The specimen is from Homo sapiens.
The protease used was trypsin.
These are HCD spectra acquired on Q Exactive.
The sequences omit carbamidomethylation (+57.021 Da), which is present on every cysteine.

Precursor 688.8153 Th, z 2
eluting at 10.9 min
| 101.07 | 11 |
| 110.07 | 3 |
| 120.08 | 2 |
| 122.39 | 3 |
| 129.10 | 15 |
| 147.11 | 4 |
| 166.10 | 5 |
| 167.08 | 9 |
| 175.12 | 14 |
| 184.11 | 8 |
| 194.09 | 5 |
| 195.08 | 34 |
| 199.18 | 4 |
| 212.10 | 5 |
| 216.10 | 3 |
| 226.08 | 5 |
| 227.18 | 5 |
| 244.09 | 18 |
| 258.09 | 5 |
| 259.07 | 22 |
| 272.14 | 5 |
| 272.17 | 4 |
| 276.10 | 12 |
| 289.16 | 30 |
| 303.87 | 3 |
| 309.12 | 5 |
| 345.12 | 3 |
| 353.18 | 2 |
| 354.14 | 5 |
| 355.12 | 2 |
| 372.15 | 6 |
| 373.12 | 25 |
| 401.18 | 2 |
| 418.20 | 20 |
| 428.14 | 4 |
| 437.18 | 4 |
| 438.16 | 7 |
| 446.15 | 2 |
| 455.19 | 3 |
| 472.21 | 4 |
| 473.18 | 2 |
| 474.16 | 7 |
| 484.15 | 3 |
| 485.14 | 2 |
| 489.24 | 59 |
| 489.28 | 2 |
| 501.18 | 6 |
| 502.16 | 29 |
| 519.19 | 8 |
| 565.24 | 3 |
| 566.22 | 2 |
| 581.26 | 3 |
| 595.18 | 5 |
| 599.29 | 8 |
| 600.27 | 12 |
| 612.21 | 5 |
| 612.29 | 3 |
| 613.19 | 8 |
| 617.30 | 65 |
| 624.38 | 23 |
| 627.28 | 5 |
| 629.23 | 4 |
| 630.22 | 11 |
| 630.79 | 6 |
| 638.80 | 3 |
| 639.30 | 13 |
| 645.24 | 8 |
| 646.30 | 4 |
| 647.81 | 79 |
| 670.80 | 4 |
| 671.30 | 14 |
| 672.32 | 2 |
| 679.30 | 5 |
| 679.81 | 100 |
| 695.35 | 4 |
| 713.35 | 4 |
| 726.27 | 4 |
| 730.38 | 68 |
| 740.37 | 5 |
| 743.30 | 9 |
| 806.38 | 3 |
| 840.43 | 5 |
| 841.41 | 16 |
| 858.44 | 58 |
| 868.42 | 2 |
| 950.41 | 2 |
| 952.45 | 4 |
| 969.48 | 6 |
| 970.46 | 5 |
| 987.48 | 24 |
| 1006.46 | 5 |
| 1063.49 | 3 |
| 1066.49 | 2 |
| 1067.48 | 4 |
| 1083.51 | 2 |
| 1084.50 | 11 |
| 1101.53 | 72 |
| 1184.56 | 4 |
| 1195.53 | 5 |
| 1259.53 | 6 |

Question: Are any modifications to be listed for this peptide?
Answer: Yes. Reportable: oxidation on M2.

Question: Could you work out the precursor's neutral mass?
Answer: It comes to 1375.616 Da, via (m/z − 1.00728) × 2.

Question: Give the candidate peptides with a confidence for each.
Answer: QM(+15.99)NEQLQAENR - confident, 99%

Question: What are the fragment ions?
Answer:
101.07: a1
175.12: y1
212.10: b2-CH4SO
216.10: internal-NE-CO
226.08: internal-NE-H2O
244.09: internal-NE
258.09: b2-H2O
259.07: b2-NH3
272.14: y2-NH3
276.10: b2
289.16: y2
354.14: internal-NEQ-H2O
372.15: internal-NEQ
373.12: b3-NH3
401.18: y3-NH3
418.20: y3
455.19: b4-CH4SO
472.21: y4-NH3
489.24: y4
501.18: b4-H2O
502.16: b4-NH3
519.19: b4
599.29: y5-H2O
600.27: y5-NH3
617.30: y5
629.23: b5-H2O
630.22: b5-NH3
679.81: parent-H2O++
713.35: y6-NH3
730.38: y6
743.30: b6-NH3
840.43: y7-H2O
841.41: y7-NH3
858.44: y7
969.48: y8-H2O
970.46: y8-NH3
987.48: y8
1083.51: y9-H2O
1084.50: y9-NH3
1101.53: y9
1184.56: y10-CH4SO